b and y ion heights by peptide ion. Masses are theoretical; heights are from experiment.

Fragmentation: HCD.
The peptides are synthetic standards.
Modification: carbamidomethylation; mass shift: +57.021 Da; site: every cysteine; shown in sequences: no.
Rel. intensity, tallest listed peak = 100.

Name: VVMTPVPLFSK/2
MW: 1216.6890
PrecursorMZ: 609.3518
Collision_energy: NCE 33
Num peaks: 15
147.11 3 y(1)
199.14 52 b(2)
234.14 4 y(2)
330.18 7 b(3)
381.21 11 y(3)
394.24 11 y(7)(2+)
431.23 5 b(4)
444.76 3 y(8)(2+)
494.30 2 y(4)
591.35 100 y(5)
690.42 5 y(6)
787.47 64 y(7)
888.52 23 y(8)
1019.56 30 y(9)
1118.63 2 y(10)

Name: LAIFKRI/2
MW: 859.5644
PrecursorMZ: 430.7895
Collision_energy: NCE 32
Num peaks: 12
132.10 13 y(1)
185.13 28 b(2)
282.19 12 y(4)(2+)
288.20 4 y(2)
298.21 2 b(3)
338.73 20 y(5)(2+)
365.24 2 b(6)(2+)
374.25 37 y(6)(2+)
416.30 21 y(3)
563.37 100 y(4)
676.45 59 y(5)
747.49 40 y(6)

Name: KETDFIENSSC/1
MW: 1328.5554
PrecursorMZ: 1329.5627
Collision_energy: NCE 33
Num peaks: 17
179.05 20 y(1)
258.14 25 b(2)
266.08 20 y(2)
353.11 11 y(3)
359.19 23 b(3)
467.16 10 y(4)
474.22 66 b(4)
596.20 10 y(5)
621.29 78 b(5)
709.28 9 y(6)
734.37 100 b(6)
856.35 8 y(7)
863.41 70 b(7)
977.46 27 b(8)
1064.49 20 b(9)
1072.43 2 y(9)
1151.52 10 b(10)

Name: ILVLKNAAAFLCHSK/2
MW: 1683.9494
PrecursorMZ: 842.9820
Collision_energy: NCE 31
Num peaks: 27
147.11 9 y(1)
227.18 100 b(2)
234.14 11 y(2)
326.24 94 b(3)
371.20 23 y(3)
439.33 16 b(4)
531.23 28 y(4)
559.77 3 y(10)(2+)
567.42 6 b(5)
623.82 28 y(11)(2+)
644.32 19 y(5)
680.36 34 y(12)(2+)
681.47 6 b(6)
729.90 27 y(13)(2+)
752.50 10 b(7)
769.93 9 b(14)(2+)
786.44 9 y(14)(2+)
791.39 20 y(6)
823.54 4 b(8)
862.42 29 y(7)
933.46 35 y(8)
1004.50 37 y(9)
1041.65 5 b(10)
1118.54 91 y(10)
1154.73 4 b(11)
1246.64 44 y(11)
1359.72 21 y(12)

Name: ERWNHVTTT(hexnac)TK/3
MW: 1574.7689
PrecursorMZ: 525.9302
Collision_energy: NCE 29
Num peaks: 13
147.11 21 y(1)
248.16 33 y(2)
286.15 6 b(2)
362.17 100 b(5)(2+)
411.70 41 b(6)(2+)
462.23 10 b(7)(2+)
512.75 9 b(8)(2+)
586.27 32 b(4)
723.33 63 b(5)
754.38 38 y(5)
822.40 34 b(6)
923.45 9 b(7)
1024.50 10 b(8)

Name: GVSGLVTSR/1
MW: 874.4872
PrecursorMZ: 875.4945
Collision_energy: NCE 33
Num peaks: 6
175.12 81 y(1)
262.15 16 y(2)
301.15 28 b(4)
363.20 13 y(3)
414.23 100 b(5)
513.30 43 b(6)

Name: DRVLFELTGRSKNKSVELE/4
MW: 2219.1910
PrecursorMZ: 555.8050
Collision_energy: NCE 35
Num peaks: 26
148.06 100 y(1)
261.14 16 y(2)
272.14 5 b(2)
371.20 11 b(3)
380.70 2 b(6)(2+)
484.29 34 b(4)
487.61 1 y(13)(3+)
489.26 1 y(4)
506.28 1 b(13)(3+)
548.98 2 b(14)(3+)
577.99 3 b(15)(3+)
611.01 4 b(16)(3+)
617.34 3 y(16)(3+)
623.84 6 y(11)(2+)
631.36 22 b(5)
650.36 5 y(17)(3+)
654.03 32 b(17)(3+)
674.36 21 y(12)(2+)
691.72 24 b(18)(3+)
702.40 4 y(18)(3+)
704.38 5 y(6)
730.91 14 y(13)(2+)
760.40 22 b(6)
795.43 8 y(14)(2+)
866.48 2 b(15)(2+)
873.48 3 b(7)

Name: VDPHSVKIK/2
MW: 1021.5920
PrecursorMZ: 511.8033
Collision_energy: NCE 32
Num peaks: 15
147.11 11 y(1)
215.10 5 b(2)
260.20 3 y(2)
356.23 19 y(6)(2+)
388.29 1 y(3)
404.76 100 y(7)(2+)
449.21 1 b(4)
462.27 5 y(8)(2+)
487.36 2 y(4)
536.25 2 b(5)
574.39 19 y(5)
635.31 1 b(6)
711.45 8 y(6)
808.50 12 y(7)
876.49 1 b(8)

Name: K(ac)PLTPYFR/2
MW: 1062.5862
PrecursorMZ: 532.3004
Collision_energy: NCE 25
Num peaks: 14
175.12 7 y(1)
268.17 41 b(2)
291.66 3 y(4)(2+)
322.19 2 y(2)
381.25 52 b(3)
447.25 63 y(7)(2+)
482.30 40 b(4)
485.25 1 y(3)
582.30 100 y(4)
683.35 58 y(5)
742.41 1 b(6)
796.44 69 y(6)
889.48 3 b(7)
893.49 85 y(7)

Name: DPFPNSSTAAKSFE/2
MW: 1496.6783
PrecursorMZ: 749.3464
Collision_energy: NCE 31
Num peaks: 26
148.06 8 y(1)
213.09 88 b(2)
295.13 18 y(2)
360.16 60 b(3)
377.19 2 y(7)(2+)
382.16 5 y(3)
457.21 6 b(4)
510.26 27 y(4)
569.77 92 y(11)(2+)
571.25 3 b(5)
581.29 19 y(5)
602.29 6 b(12)(2+)
643.31 32 y(12)(2+)
652.33 14 y(6)
675.82 2 b(13)(2+)
691.83 2 y(13)(2+)
745.32 3 b(7)
753.38 14 y(7)
840.41 13 y(8)
846.36 3 b(8)
917.40 4 b(9)
927.44 18 y(9)
988.44 11 b(10)
1041.48 20 y(10)
1138.54 100 y(11)
1285.61 10 y(12)

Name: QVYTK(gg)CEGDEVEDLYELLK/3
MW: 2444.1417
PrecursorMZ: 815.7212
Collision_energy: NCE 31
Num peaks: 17
147.11 22 y(1)
187.14 4 y(3)(2+)
228.13 26 b(2)
260.20 21 y(2)
373.28 20 y(3)
391.20 8 b(3)
502.32 24 y(4)
665.39 37 y(5)
778.47 29 y(6)
893.50 53 y(7)
977.46 18 y(15)(2+)
1022.54 100 y(8)
1027.98 11 y(16)(2+)
1109.51 20 y(17)(2+)
1121.61 36 y(9)
1250.65 14 y(10)
1422.70 13 y(12)